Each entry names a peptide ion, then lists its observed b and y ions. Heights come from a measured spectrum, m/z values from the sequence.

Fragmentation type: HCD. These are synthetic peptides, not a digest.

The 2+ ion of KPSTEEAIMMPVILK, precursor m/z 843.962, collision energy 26
147.113, 34.2% = y1;
226.155, 45.9% = b2;
260.197, 72.7% = y2;
313.187, 9.0% = b3;
373.281, 38.4% = y3;
414.235, 8.6% = b4;
494.244, 10.9% = b9^2;
543.277, 16.4% = b5;
559.765, 10.0% = b10^2;
569.402, 58.4% = y5;
608.291, 20.7% = b11^2;
657.825, 39.2% = b12^2;
672.320, 24.1% = b6;
700.443, 22.2% = y6;
714.367, 24.4% = b13^2;
743.357, 21.5% = b7;
770.909, 16.1% = b14^2;
779.915, 85.1% = y14^2;
831.483, 41.9% = y7;
856.441, 37.7% = b8;
944.567, 31.8% = y8;
987.482, 35.2% = b9;
1015.604, 31.7% = y9;
1118.522, 100.0% = b10;
1144.647, 27.0% = y10;
1273.689, 18.3% = y11;
1314.643, 68.9% = b12;
1374.737, 17.8% = y12;
1427.727, 67.7% = b13;
1461.769, 40.4% = y13;
1540.811, 32.7% = b14;
1558.822, 30.4% = y14

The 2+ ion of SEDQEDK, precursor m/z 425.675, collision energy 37
147.113, 100.0% = y1;
217.082, 60.5% = b2;
262.140, 87.4% = y2;
391.182, 18.1% = y3;
634.268, 68.8% = y5

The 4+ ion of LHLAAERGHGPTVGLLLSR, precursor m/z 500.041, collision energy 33
175.119, 22.4% = y1;
188.121, 2.8% = y3^2;
244.663, 8.8% = y4^2;
251.150, 74.4% = b2;
262.151, 32.6% = y2;
301.205, 2.8% = y5^2;
329.182, 4.9% = b9^3;
348.190, 6.3% = b10^3;
364.234, 24.6% = b3;
375.235, 99.9% = y3;
380.540, 3.4% = b11^3;
414.223, 18.4% = b12^3;
435.271, 5.8% = b4;
447.246, 2.2% = b13^3;
466.253, 14.0% = b14^3;
478.300, 1.7% = y9^2;
488.319, 100.0% = y4;
493.270, 8.7% = b9^2;
521.781, 42.6% = b10^2;
570.307, 3.8% = b11^2;
583.004, 5.5% = y17^3;
601.403, 19.2% = y5;
620.831, 24.4% = b12^2;
628.690, 2.0% = y18^3;
635.351, 6.7% = b6;
658.425, 88.0% = y6;
670.365, 6.2% = b13^2;
698.876, 55.1% = b14^2;
755.418, 12.5% = b15^2;
757.493, 12.8% = y7;
781.942, 2.2% = y15^2;
817.460, 5.2% = y16^2;
858.541, 5.8% = y8;
985.533, 7.6% = b9;
1042.554, 2.1% = b10

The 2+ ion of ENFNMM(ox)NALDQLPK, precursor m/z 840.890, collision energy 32
147.113, 14.7% = y1;
244.093, 40.7% = b2;
244.166, 100.0% = y2;
357.250, 15.1% = y3;
391.161, 9.1% = b3;
485.308, 12.4% = y4;
600.335, 22.6% = y5;
713.419, 12.5% = y6;
784.456, 9.7% = y7;
898.499, 22.7% = y8;
1045.535, 15.8% = y9;
1176.575, 9.2% = y10;
1290.618, 13.3% = y11

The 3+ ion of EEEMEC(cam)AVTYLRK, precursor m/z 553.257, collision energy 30
147.113, 8.3% = y1;
259.092, 11.2% = b2;
290.184, 3.8% = y4^2;
303.214, 8.9% = y2;
340.708, 15.2% = y5^2;
388.135, 3.1% = b3;
390.242, 9.7% = y6^2;
416.298, 12.5% = y3;
425.761, 17.7% = y7^2;
505.776, 69.5% = y8^2;
519.176, 1.3% = b4;
570.298, 90.6% = y9^2;
579.361, 30.2% = y4;
635.818, 80.5% = y10^2;
680.409, 100.0% = y5;
700.339, 55.2% = y11^2;
764.860, 6.4% = y12^2;
779.477, 40.2% = y6;
850.515, 25.7% = y7;
879.286, 2.0% = b7;
1010.545, 18.0% = y8;
1139.588, 7.6% = y9

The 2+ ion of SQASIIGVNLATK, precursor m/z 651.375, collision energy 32
147.113, 6.1% = y1;
216.098, 100.0% = b2;
248.160, 8.3% = y2;
287.135, 37.6% = b3;
319.198, 11.2% = y3;
374.167, 12.6% = b4;
432.282, 9.7% = y4;
487.251, 4.5% = b5;
546.325, 20.3% = y5;
600.335, 0.8% = b6;
645.393, 9.4% = y6;
702.414, 78.1% = y7;
815.499, 90.4% = y8;
928.583, 23.0% = y9;
1015.615, 43.8% = y10;
1086.652, 53.6% = y11